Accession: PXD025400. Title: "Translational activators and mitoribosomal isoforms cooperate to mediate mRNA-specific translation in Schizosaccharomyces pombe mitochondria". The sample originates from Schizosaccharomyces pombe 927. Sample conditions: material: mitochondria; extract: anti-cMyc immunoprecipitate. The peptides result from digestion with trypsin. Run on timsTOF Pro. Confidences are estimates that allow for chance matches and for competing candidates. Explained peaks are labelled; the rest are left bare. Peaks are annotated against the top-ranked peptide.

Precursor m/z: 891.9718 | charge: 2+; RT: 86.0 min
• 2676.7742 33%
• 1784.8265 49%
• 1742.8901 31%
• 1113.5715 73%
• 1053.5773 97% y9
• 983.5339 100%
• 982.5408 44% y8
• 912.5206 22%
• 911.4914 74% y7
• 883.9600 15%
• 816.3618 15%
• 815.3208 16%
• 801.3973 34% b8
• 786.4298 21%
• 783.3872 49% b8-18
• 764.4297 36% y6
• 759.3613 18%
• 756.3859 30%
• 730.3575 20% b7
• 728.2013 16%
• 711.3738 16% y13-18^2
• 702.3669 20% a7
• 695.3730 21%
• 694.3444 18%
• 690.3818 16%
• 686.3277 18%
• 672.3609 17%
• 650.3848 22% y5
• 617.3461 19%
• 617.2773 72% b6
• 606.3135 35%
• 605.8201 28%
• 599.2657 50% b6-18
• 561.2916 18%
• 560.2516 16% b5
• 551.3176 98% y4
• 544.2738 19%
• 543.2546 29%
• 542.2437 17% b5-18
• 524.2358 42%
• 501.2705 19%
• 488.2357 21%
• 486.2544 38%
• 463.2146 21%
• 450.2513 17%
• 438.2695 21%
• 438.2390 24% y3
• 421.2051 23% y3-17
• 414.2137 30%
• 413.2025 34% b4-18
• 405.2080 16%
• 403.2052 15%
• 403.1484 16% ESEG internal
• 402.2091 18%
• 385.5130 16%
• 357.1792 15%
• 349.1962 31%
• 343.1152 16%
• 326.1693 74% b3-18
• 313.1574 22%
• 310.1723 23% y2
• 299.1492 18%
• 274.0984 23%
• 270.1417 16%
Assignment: LTESEGIAAFNVLQYK - near certain
PTMs: none | Elemental formula: C81H127N19O26 | Share of listed intensity explained: 44% | From protein: Dipeptidyl-peptidase 5 (SPBC1711.12, Q9P778) | Location: 620-635 | Neutral mass: 1781.929 Da | Order not shown by the fragments: L1-E5, Y15-K16